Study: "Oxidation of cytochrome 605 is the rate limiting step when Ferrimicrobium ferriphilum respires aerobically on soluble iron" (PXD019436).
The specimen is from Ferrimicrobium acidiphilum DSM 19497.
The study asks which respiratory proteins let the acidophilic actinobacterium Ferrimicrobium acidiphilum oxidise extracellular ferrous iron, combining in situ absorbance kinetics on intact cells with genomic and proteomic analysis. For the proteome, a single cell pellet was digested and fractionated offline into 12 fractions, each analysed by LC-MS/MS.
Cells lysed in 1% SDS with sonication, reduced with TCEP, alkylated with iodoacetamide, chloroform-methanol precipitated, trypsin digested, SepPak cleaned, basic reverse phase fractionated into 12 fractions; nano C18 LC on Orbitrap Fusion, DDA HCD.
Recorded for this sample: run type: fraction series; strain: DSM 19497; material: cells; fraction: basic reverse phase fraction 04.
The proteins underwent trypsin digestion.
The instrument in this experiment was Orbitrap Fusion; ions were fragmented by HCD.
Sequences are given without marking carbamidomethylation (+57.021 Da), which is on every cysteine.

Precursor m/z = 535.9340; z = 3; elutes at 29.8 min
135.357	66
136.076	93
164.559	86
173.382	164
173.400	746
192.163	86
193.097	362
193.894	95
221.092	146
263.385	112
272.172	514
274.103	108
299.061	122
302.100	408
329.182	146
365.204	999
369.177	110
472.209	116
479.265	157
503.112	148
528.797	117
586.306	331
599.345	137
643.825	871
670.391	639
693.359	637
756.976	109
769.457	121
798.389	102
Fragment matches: y6^2 365.204 | y8^2 479.265 | y9^2 528.797 | y10^2 586.306 | y11^2 643.825 | y12^2 693.359 | b2 221.092 | a2 193.097 | imm(Y) 136.076
Putative IDs:
1) GYVDDVIDPAETRR [90%]
Modified residues: none
Elemental formula: C68H108N20O25
Calculated mass: 1604.7794 Da
Protein: Putative propionyl-CoA carboxylase beta chain 5 (accD52, A0A0D8FUH9)
Protein's organism: Ferrimicrobium acidiphilum